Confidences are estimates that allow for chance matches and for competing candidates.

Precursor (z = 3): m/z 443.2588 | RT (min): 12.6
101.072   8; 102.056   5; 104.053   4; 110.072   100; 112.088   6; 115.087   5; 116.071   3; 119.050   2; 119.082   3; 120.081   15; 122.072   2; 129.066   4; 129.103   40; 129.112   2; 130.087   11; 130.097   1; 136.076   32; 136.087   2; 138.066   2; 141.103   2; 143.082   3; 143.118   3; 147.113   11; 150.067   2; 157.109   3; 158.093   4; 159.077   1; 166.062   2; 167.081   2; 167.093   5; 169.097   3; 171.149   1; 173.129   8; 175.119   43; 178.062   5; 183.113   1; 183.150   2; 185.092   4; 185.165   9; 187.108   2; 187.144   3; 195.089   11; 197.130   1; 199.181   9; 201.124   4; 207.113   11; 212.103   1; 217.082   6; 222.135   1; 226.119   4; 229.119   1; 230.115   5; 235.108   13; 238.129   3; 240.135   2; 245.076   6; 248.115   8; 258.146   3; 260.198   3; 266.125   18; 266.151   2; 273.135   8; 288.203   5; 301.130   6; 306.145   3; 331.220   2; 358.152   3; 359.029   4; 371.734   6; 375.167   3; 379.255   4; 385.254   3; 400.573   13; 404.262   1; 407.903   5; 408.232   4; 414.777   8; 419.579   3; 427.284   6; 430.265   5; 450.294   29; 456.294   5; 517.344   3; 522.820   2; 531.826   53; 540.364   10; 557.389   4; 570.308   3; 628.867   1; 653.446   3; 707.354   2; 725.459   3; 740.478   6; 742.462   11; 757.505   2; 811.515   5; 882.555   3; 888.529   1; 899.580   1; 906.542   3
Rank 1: AGHYAASIIIRR
Est. probability: 99%
Modified residues: none; Precursor error: +1.9 ppm; Intensity explained: 65%; Protein match: Adenosine kinase (ADK, P55263); Stretches of unproven order: S7-I8
Identified fragments: y1 at 175.12 | y2 at 331.22 | y4 at 557.39 | y6 at 757.51 | y6²⁺ at 379.26 | y7²⁺ at 414.78 | y8 at 899.58 | y8²⁺ at 450.29 | y9²⁺ at 531.83 | y10³⁺ at 400.57 | y11²⁺ at 628.87 | y11³⁺ at 419.58 | b2 at 129.07 | b3 at 266.13 | y1-H2O at 157.11 | y1-NH3 at 158.09 | y4-NH3 at 540.36 | y5-NH3 at 653.45 | y6-NH3 at 740.48 | y7-NH3 at 811.52 | y8-NH3 at 882.56 | y9-H2O²⁺ at 522.82 | b3-H2O at 248.12 | a2 at 101.07 | a3 at 238.13 | int. AA-CO at 115.09 | int. AA at 143.08 | int. AS at 159.08 | int. GH-CO at 167.09 | int. SI-CO at 173.13 | int. SI-H2O at 183.11 | int. GH at 195.09 | int. SI at 201.12 | int. YA-CO at 207.11 | int. AAS-H2O at 212.10 | int. AAS at 230.12 | int. YA at 235.11 | int. HY-CO at 273.14 | int. HY at 301.13 | int. YAA at 306.15 | int. GHY at 358.15 | imm(H) at 110.07 | imm(R-NH3) at 112.09 | imm(R) at 129.11 | imm(Y) at 136.08

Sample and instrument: Organism(s): Homo sapiens. Sample details: material: peripheral blood mononuclear cells; treatment: untreated control; extract: cytoplasmic proteins; method: LC-MS/MS, Q Exactive. Digest: trypsin. Method used for fragmentation: HCD.